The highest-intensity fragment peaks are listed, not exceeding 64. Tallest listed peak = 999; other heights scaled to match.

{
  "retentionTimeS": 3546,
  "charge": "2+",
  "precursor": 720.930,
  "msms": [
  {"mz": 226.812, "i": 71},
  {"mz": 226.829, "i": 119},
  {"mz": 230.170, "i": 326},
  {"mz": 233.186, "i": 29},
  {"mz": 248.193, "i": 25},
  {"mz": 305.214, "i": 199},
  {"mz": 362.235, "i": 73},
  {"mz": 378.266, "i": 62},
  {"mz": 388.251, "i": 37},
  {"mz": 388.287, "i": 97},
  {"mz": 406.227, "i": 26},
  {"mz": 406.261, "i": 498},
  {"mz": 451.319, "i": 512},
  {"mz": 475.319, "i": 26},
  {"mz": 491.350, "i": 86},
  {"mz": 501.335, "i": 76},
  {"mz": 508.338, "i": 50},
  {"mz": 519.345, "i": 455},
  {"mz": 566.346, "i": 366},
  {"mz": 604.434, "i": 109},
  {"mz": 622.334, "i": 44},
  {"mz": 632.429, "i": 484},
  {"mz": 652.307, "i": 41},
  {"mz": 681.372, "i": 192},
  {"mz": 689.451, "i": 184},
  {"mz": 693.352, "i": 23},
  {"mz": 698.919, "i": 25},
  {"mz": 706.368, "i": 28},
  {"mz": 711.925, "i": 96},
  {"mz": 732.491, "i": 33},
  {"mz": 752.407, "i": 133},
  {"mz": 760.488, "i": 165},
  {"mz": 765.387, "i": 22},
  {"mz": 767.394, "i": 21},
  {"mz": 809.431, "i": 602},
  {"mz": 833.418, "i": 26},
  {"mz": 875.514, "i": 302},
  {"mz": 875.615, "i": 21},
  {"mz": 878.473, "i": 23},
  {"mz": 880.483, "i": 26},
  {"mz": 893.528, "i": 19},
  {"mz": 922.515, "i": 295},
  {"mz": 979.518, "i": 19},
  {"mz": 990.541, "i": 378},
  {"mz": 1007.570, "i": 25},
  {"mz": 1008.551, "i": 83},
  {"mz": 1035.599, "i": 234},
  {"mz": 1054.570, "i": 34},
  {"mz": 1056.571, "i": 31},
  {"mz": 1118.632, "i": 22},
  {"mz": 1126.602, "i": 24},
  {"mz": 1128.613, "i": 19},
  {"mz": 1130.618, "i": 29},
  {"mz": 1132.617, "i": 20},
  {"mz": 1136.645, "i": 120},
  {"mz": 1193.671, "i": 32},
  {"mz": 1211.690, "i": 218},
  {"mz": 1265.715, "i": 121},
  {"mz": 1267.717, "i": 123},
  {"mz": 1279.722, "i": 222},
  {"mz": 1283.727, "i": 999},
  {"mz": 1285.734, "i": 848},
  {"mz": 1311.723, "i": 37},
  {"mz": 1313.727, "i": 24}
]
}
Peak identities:
809.431,y5
451.319,y1
406.261,b1
632.429,b3
519.345,b2
990.541,b7
566.346,y2
875.514,b6
922.515,y6
1035.599,y7
305.214,intact tag
681.372,y3
689.451,b4
760.488,b5
752.407,y4
604.434,a3
711.925,p-H2O++
491.350,a2
501.335,b2-H2O
378.266,a1
732.491,a5
Likeliest peptide: [+304.2071]-TLLGADDK[+304.2071] (0.99)
Elemental formula: C51[13C]14H111N11[15N]4O20
Theoretical neutral mass: 1439.8481 Da
Share of listed intensity explained: 56%

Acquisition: Enzymatic digestion was performed using trypsin. Instrument used: Orbitrap Fusion Lumos.